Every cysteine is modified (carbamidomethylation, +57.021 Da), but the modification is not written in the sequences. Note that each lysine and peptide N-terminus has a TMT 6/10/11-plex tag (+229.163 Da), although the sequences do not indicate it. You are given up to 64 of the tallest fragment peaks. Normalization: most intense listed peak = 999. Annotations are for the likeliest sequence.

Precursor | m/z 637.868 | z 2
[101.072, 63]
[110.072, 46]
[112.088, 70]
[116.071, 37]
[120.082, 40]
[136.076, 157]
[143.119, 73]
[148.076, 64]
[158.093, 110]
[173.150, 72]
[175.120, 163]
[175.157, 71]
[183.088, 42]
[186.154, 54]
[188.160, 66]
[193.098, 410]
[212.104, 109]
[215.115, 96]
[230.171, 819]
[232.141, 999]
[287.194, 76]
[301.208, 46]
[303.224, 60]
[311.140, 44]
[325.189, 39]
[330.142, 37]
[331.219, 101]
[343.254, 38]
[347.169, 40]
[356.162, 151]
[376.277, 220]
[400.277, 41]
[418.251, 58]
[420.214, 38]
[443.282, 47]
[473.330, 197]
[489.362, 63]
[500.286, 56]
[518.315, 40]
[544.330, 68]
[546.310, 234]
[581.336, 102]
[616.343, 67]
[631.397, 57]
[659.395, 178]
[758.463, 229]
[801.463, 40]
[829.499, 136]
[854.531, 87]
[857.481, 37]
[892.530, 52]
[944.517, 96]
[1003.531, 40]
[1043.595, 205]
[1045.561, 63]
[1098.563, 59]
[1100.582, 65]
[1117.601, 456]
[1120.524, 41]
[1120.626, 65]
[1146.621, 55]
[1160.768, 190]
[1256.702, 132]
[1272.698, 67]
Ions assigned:
mz,ion
175.120,y1 +R
232.141,y2 +G
347.169,y3 +D
616.343,y6 +VAV
857.481,y8 +QI
944.517,y9 +S
331.219,b1 +T
418.251,b2 +S
546.310,b3 +Q
659.395,b4 +I
758.463,b5 +V
829.499,b6 +A
1043.595,b8 +VD
158.093,y1-NH3
215.115,y2-NH3
330.142,y3-NH3
303.224,a1
518.315,a3
631.397,a4
101.072,imm Q
112.088,imm R-NH3
230.171,whole tag
Leading candidate: TSQIVAVDGR (firm)
Formula: C51[13C]4H96N15[15N]O18
Bond coverage: 9 of 9
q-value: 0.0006
Species: Cupriavidus necator

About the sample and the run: Sample origin: Cupriavidus necator H16. Recorded for this sample: strain: H16; material: cells. Digestion of the proteins employed trypsin. Recorded on Q Exactive. Fragment m/z values are singly charged equivalents where a charge could be assigned, and as recorded otherwise.